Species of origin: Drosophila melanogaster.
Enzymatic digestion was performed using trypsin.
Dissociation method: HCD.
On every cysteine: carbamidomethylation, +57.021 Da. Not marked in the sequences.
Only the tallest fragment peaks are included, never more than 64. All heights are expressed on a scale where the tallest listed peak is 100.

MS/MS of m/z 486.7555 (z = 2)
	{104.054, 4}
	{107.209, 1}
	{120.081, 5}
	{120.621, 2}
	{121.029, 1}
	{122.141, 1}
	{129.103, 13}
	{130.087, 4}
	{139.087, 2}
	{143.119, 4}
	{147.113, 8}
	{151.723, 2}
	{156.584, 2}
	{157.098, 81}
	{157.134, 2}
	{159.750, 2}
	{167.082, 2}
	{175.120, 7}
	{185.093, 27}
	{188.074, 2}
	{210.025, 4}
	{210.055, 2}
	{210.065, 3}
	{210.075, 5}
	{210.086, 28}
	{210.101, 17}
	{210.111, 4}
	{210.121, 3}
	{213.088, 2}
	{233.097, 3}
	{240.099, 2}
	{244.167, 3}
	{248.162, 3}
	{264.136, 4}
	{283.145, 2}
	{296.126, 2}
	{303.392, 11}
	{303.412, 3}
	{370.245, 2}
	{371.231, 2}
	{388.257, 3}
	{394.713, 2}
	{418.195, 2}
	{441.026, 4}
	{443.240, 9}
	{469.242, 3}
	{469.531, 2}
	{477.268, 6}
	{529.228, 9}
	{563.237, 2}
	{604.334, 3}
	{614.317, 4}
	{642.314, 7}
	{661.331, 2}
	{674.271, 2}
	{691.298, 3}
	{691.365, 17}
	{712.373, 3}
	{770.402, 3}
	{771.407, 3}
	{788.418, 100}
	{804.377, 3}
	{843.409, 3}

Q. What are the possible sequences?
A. SPPSSEQLK
Match probability: 99%

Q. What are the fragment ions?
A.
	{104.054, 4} ?
	{107.209, 1} ?
	{120.081, 5} ?
	{120.621, 2} ?
	{121.029, 1} ?
	{122.141, 1} ?
	{129.103, 13} y1-18
	{130.087, 4} y1-17
	{139.087, 2} ?
	{143.119, 4} ?
	{147.113, 8} y1
	{151.723, 2} ?
	{156.584, 2} ?
	{157.098, 81} a2
	{157.134, 2} ?
	{159.750, 2} ?
	{167.082, 2} b2-18
	{175.120, 7} ?
	{185.093, 27} b2
	{188.074, 2} ?
	{210.025, 4} ?
	{210.055, 2} ?
	{210.065, 3} ?
	{210.075, 5} ?
	{210.086, 28} ?
	{210.101, 17} ?
	{210.111, 4} ?
	{210.121, 3} ?
	{213.088, 2} ?
	{233.097, 3} ?
	{240.099, 2} ?
	{244.167, 3} ?
	{248.162, 3} ?
	{264.136, 4} b3-18
	{283.145, 2} ?
	{296.126, 2} ?
	{303.392, 11} ?
	{303.412, 3} ?
	{370.245, 2} y3-18
	{371.231, 2} y3-17
	{388.257, 3} y3
	{394.713, 2} y7^2
	{418.195, 2} ?
	{441.026, 4} ?
	{443.240, 9} y8^2
	{469.242, 3} ?
	{469.531, 2} ?
	{477.268, 6} ?
	{529.228, 9} int(PSSEQ)
	{563.237, 2} ?
	{604.334, 3} y5
	{614.317, 4} ?
	{642.314, 7} int(PSSEQL)
	{661.331, 2} ?
	{674.271, 2} ?
	{691.298, 3} ?
	{691.365, 17} y6
	{712.373, 3} ?
	{770.402, 3} y7-18
	{771.407, 3} ?
	{788.418, 100} y7
	{804.377, 3} ?
	{843.409, 3} ?

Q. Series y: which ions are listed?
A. y1, y3, y5, y6, y7 and y8.

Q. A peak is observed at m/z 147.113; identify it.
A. The ion observed at m/z 147.113 is y1. It represents the last residue (K), charge 1+.

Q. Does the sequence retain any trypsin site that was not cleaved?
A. None were missed.